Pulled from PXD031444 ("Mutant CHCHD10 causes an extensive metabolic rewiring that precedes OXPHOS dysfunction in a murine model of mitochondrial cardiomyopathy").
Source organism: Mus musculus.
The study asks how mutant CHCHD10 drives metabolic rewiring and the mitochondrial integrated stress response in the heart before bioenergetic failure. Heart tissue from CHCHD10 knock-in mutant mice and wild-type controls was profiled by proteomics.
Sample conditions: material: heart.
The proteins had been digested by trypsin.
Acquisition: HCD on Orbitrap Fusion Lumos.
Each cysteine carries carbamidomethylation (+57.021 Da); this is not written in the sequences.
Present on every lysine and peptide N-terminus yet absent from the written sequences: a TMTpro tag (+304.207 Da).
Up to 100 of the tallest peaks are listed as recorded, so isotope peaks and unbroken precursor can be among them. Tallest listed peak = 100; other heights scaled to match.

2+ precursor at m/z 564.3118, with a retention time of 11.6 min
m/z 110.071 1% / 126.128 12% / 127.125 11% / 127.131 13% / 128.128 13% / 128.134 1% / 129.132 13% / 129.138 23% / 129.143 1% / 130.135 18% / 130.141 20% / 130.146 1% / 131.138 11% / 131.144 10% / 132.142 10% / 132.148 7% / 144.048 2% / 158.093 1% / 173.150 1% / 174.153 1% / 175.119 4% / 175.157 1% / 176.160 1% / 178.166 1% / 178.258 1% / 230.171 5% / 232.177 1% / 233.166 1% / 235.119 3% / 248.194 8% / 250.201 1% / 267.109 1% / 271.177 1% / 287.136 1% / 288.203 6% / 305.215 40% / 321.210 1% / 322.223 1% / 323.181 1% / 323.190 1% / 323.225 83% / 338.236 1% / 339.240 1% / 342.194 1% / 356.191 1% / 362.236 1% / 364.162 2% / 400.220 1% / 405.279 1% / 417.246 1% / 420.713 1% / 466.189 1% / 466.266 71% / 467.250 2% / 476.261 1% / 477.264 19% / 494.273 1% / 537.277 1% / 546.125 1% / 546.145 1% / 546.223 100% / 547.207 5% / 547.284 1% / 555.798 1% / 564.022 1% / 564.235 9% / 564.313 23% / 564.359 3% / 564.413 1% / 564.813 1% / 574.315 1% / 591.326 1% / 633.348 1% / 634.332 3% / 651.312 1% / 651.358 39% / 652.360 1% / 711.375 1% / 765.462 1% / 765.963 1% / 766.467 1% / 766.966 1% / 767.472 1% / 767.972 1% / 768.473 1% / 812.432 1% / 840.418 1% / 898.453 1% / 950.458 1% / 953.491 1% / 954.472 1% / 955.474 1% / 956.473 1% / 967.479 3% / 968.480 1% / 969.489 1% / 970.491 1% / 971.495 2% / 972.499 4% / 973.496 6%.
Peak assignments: y1 at 175.12; y2 at 288.20; y3 at 417.25; y5 at 651.36; b1 at 362.24; b2 at 477.26; b3 at 574.32; b4 at 711.38; b4++ at 356.19; b5 at 840.42; b5++ at 420.71; y1-NH3 at 158.09; y2-NH3 at 271.18; y3-NH3 at 400.22; y4-NH3 at 537.28; y5-H2O at 633.35; y5-NH3 at 634.33; precursor-NH3++ at 555.80; precursor++ at 564.31; imm H at 110.07; intact tag at 305.22; reporter ion at 126.13; reporter ion at 127.13; reporter ion at 127.13; reporter ion at 128.13; reporter ion at 128.13; reporter ion at 129.13; reporter ion at 129.14; reporter ion at 129.14; reporter ion at 130.14; reporter ion at 130.14; reporter ion at 130.15; reporter ion at 131.14; reporter ion at 131.14; reporter ion at 132.14; reporter ion at 132.15; precursor++ isotope at 564.81; y5 isotope at 652.36
ID: GDPHELR, near certain, 98%
Mods: only the fixed ones; Theoretical neutral mass: 1126.6056 Da; Mass error: +3.1 ppm; Explained intensity: 48%; Source protein: Electrogenic aspartate/glutamate antiporter SLC25A12, mitochondrial (Slc25a12, Q8BH59); Protein positions: 11-17; Species: Mus musculus; Neutral mass: 1126.609 Da